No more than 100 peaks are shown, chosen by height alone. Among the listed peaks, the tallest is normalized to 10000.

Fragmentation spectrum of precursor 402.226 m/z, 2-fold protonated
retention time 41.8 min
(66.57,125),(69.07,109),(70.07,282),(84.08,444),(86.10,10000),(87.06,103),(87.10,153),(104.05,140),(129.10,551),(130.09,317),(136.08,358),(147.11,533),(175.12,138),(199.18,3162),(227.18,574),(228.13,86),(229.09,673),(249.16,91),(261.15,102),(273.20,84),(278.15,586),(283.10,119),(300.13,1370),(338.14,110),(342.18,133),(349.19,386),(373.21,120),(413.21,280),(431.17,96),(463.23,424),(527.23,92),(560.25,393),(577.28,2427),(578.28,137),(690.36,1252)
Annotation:
147.11 → y1 +K
278.15 → y2 +M
349.19 → y3 +A
463.23 → y4 +N
577.28 → y5 +N
690.36 → y6 +L
227.18 → b2 +LL
129.10 → y1-H2O
130.09 → y1-NH3
560.25 → y5-NH3
199.18 → a2
228.13 → int. LN
229.09 → int. NN
300.13 → int. NNA
342.18 → int. LNN
413.21 → int. LNNA
431.17 → int. NNAM
84.08 → Imm-K-NH3
86.10 → Imm-L/I
87.06 → Imm-N
104.05 → Imm-M
87.10 → Imm-L/I+i
578.28 → y5+i
Putative peptide: LLNNAMK, 0.99
Modifications: none; Elemental formula: C34H62N10O10S; Monoisotopic mass: 802.4371 Da; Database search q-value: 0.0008; Precursor neutral mass: 802.437 Da; Cleavage: one end was not made by the enzyme; Order not fixed by the main ion series: none

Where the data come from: Digestion: trypsin. Instrument = Q Exactive Plus.